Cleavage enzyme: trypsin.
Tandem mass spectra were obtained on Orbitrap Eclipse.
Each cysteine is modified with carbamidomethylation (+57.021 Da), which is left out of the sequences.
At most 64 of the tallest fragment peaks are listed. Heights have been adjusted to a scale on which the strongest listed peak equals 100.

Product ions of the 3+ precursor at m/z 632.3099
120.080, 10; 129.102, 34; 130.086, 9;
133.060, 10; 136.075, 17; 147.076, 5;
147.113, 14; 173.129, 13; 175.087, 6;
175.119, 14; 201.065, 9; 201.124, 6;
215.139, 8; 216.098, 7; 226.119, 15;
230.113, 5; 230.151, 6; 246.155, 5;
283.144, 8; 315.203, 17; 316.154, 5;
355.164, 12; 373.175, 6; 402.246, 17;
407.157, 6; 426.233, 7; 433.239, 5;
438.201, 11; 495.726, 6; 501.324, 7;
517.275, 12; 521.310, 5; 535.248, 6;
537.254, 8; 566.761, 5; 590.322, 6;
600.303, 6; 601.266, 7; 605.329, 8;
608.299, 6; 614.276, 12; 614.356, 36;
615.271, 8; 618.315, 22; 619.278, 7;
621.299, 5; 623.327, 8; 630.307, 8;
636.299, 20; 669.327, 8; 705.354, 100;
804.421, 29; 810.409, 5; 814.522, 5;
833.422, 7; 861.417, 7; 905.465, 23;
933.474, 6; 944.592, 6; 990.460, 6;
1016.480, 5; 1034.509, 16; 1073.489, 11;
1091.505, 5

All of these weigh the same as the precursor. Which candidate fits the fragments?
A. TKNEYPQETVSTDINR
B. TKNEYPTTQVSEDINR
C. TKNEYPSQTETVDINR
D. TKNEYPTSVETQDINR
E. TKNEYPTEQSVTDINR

(A)
Matched ions (b and y): 15 for A, 6 for B, 6 for C, 6 for D and 9 for E.

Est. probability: 99%
Assigned peaks: 175.12 [y1], 402.25 [y3], 517.28 [y4], 618.32 [y5], 705.35 [y6], 804.42 [y7], 905.47 [y8], 1034.51 [y9], 630.31 [y11^2+], 230.15 [b2], 636.30 [b5], 861.42 [b7], 990.46 [b8], 495.73 [b8^2+], 1091.51 [b9], 600.30 [y5-18], 621.30 [y11-18^2+], 619.28 [b5-17], 1073.49 [b9-18], 537.25 [b9-18^2+], 173.13 [int. TV-28], 201.12 [int. TV], 226.12 [int. PQ], 355.16 [int. PQE], 407.16 [int. NEY], 535.25 [int. KNEY], 136.08 [imm(Y)]